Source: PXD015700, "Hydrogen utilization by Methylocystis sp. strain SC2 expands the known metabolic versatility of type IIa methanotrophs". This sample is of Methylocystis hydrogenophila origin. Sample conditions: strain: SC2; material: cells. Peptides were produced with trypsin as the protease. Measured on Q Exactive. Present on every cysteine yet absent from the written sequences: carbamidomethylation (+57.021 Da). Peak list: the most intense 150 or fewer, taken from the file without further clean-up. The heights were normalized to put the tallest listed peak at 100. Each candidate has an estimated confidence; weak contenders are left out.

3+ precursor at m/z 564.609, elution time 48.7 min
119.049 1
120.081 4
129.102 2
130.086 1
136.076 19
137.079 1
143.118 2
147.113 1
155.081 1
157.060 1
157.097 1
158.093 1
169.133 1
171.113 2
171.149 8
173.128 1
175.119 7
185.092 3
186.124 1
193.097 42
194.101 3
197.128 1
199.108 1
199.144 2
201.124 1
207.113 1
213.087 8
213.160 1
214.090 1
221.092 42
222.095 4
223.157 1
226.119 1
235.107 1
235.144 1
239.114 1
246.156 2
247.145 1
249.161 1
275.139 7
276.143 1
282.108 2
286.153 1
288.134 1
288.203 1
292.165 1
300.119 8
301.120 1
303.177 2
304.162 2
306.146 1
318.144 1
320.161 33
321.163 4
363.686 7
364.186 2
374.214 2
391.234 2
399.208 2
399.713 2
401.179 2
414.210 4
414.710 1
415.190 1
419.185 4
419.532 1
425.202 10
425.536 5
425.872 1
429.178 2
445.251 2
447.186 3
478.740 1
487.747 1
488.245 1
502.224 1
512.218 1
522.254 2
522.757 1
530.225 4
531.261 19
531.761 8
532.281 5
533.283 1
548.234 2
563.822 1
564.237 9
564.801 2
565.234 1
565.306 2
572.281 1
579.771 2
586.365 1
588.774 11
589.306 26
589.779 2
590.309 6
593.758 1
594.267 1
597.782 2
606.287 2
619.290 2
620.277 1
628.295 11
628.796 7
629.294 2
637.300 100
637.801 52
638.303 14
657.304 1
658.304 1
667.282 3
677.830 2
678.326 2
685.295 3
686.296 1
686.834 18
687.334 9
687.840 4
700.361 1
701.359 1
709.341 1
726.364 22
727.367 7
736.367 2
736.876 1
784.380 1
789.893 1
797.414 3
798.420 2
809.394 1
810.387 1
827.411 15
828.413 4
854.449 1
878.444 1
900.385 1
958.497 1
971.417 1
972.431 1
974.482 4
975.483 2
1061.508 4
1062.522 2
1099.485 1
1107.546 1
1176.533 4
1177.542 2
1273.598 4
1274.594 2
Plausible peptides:
  GYVVPDSFTHGSAAQR - confident
Formula: C74H110N22O24
Theoretical neutral mass: 1690.8063 Da
Cleavages seen: 14 of 15
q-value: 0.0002
Residues whose order the peaks leave open: G1-Y2
Peak annotations:
175.119: y1
303.177: y2
374.214: y3
445.251: y4
532.281: y5
589.306: y6
726.364: y7
363.686: y7²⁺
827.411: y8
414.210: y8²⁺
974.482: y9
487.747: y9²⁺
1061.508: y10
531.261: y10²⁺
1176.533: y11
588.774: y11²⁺
1273.598: y12
637.300: y12²⁺
686.834: y13²⁺
736.367: y14²⁺
221.092: b2
320.161: b3
158.093: y1-NH3
286.153: y2-NH3
572.281: y6-NH3
709.341: y7-NH3
809.394: y8-H2O
810.387: y8-NH3
478.740: y9-H2O²⁺
522.254: y10-H2O²⁺
579.771: y11-H2O²⁺
628.295: y12-H2O²⁺
677.830: y13-H2O²⁺
193.097: a2
292.165: a3
169.133: internal VP-CO
171.149: internal VV-CO
185.092: internal PD-CO
197.128: internal VP
199.144: internal VV
207.113: internal SF-CO
213.087: internal PD
235.107: internal SF
239.114: internal TH
282.108: internal PDS-H2O
300.119: internal PDS
447.186: internal PDSF
548.234: internal PDSFT
685.295: internal PDSFTH
120.081: immonium F
136.076: immonium Y
137.079: immonium Y 13C
194.101: a2 13C
214.090: internal PD 13C
222.095: b2 13C
301.120: internal PDS 13C
321.163: b3 13C
364.186: y7²⁺ 13C
414.710: y8²⁺ 13C
488.245: y9²⁺ 13C
522.757: y10-H2O²⁺ 13C
531.761: y10²⁺ 13C
533.283: y5 13C
590.309: y6 13C
628.796: y12-H2O²⁺ 13C
629.294: y12-H2O²⁺ 13C2
637.801: y12²⁺ 13C
638.303: y12²⁺ 13C2
678.326: y13-H2O²⁺ 13C
686.296: internal PDSFTH 13C
687.334: y13²⁺ 13C
687.840: y13²⁺ 13C2
727.367: y7 13C
828.413: y8 13C
975.483: y9 13C
1177.542: y11 13C
1274.594: y12 13C